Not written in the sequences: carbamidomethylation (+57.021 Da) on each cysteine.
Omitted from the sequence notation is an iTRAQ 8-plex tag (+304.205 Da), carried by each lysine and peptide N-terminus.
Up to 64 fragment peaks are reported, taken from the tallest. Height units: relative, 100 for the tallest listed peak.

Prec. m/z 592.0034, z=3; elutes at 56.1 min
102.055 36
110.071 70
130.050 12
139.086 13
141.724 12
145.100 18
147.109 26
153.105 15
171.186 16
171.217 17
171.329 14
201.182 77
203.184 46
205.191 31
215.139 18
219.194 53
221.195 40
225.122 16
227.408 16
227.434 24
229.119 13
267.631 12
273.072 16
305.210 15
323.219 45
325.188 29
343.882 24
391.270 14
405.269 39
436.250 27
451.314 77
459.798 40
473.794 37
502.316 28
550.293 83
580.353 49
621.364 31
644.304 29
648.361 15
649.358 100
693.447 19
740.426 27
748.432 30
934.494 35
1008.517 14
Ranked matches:
1. MNVVEGFLEK, probability 0.99
Formula: C66[13C]14H132N18[15N]2O22S | Bond coverage: 8 of 9 | Source protein: Nesprin-1 (SYNE1, A0A452EW00) | Location: 4237-4246 | Species: Capra hircus
Assigned peaks:
451.31 → y1
580.35 → y2
693.45 → y3
436.25 → b1
550.29 → b2
649.36 → b3
748.43 → b4
934.49 → b6
621.36 → a3
102.06 → imm(E)
305.21 → cleaved tag

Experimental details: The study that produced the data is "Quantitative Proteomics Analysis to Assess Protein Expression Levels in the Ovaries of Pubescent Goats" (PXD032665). Source organism: Capra hircus. Recorded for this sample: strain: Anhui white goat; material: ovary; itraq mix: prepubertal and pubertal ovaries. Proteolysis: trypsin. Tandem mass spectra were obtained on Q Exactive HF.